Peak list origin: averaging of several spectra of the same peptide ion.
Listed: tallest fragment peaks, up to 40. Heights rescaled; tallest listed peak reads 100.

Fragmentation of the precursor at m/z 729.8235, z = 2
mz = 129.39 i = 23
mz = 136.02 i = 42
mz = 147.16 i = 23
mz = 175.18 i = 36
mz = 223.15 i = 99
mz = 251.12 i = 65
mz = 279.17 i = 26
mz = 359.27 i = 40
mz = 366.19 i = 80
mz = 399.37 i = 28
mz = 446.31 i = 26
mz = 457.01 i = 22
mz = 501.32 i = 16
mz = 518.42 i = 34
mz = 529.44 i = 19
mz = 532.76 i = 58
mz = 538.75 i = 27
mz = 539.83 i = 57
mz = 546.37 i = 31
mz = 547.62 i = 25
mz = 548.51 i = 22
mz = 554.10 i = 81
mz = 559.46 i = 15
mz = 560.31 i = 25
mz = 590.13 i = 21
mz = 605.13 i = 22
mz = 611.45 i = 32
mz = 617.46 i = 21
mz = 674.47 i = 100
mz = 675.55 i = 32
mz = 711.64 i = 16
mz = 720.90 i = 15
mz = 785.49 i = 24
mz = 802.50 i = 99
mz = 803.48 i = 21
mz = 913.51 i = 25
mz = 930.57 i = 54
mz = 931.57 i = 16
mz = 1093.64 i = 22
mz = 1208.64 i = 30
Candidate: SYDYQQGAFSHR
Estimated probability: 99%
PTMs: none
Formula: C64H87N19O21
Intensity explained: 64%
Annotation: immonium Y at 136.02 | y1 at 175.18 | a2 at 223.15 | b2 at 251.12 | b3 at 366.19 | y3 at 399.37 | y8-H2O^2+ at 457.01 | a4 at 501.32 | y4-NH3 or b4 at 529.44 | y4 at 546.37 | y9^2+ at 547.62 | y10^2+ at 605.13 | y5 at 617.46 | y6 at 674.47 | y6 isotope at 675.55 | prec-H2O^2+ at 720.90 | b6 or y7-NH3 at 785.49 | y7 at 802.50 | y7 isotope at 803.48 | b8 at 913.51 | y8 at 930.57 | y8 isotope at 931.57 | y9 at 1093.64 | y10 at 1208.64

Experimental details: Source species: Zea mays. Which fragmentation method? HCD. Fragment m/z values are accurate only to about 0.5.